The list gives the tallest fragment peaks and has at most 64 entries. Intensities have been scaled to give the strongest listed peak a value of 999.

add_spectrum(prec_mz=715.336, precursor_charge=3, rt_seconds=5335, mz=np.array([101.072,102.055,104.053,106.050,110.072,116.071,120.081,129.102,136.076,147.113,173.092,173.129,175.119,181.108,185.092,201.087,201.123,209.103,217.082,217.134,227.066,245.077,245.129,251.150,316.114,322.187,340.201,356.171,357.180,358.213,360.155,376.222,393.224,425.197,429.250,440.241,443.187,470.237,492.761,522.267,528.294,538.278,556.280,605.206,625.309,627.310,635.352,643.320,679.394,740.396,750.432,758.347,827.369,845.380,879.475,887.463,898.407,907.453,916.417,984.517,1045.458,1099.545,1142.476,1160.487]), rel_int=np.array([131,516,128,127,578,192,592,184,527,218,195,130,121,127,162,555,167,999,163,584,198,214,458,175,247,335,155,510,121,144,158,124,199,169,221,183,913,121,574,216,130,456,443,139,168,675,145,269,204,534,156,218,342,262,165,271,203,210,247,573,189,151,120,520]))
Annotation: 209.103 = b2, 443.187 = y4, 627.310 = y6, 120.081 = imm. F, 217.134 = int PF-CO, 110.072 = imm. H, 492.761 = y9++, 984.517 = y9, 201.087 = int AE, 740.396 = y7, 1160.487 = b11, 102.055 = imm. E, 356.171 = b3, 245.129 = int PF, 538.278 = b5-H2O, 827.369 = b8-H2O, 322.187 = int AIH, 887.463 = y8, 643.320 = b6, 845.380 = b8, 916.417 = b9, 316.114 = int AED, 429.250 = int PFIA, 758.347 = b7, 245.077 = int ED, 679.394 = int PFIAIH, 898.407 = b9-H2O, 393.224 = int AIHA, 227.066 = int ED-H2O, 173.092 = int AE-CO, 1045.458 = b10, 251.150 = int IH, 425.197 = b4-H2O, 625.309 = b6-H2O, 201.123 = int SI, 217.082 = y2-H2O, 360.155 = int DPF, 1099.545 = y10, 358.213 = int PFI, 173.129 = int SI-CO, 181.108 = a2, 106.050 = y1, 1142.476 = b11-H2O
Peptide call: AHFSISN[+0.9840]SAEDPFIAIHAES
Reliability: very high
Mods: deamidation on N7
Molecular formula: C95H138N24O33
Bonds covered: 13 of 19

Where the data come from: Taxonomy: Homo sapiens. The sample: material: saliva; clinical group: healthy; fraction: 6. Fragmentation | HCD.